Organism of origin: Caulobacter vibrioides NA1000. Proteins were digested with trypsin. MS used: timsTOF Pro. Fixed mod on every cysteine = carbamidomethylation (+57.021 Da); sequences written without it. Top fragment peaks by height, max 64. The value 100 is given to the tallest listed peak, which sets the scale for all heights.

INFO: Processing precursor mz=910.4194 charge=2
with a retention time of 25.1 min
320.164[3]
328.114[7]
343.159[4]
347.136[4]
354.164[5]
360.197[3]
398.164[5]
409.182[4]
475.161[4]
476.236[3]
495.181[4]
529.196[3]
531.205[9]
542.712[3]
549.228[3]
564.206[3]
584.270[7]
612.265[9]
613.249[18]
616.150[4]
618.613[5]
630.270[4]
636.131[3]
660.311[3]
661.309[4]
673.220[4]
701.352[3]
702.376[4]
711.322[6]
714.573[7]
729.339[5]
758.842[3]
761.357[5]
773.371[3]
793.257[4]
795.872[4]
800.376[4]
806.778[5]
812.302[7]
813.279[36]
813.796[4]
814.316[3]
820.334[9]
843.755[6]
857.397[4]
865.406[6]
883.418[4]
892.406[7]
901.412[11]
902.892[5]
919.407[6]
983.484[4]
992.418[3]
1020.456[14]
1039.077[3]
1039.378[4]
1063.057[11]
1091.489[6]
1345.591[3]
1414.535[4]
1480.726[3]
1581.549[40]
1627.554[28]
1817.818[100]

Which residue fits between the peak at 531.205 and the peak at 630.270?
The interval measures 99.065 and matches valine (V), residue mass 99.068.

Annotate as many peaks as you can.
360.197: y3
660.311: y6
820.334: y7
919.407: y8
1020.456: y9
1091.489: y10
531.205: b5
630.270: b6
729.339: b7
800.376: b8
901.412: b9
1345.591: b13
758.842: y14-NH3²⁺
398.164: b4-H2O
612.265: b6-H2O
613.249: b6-NH3
711.322: b7-H2O
883.418: b9-H2O
983.484: b10-NH3

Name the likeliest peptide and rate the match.
QGTEDVVATVCANDNAR
Chance of being right: 0.99

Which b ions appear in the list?
b5, b6, b7, b8, b9 and b13.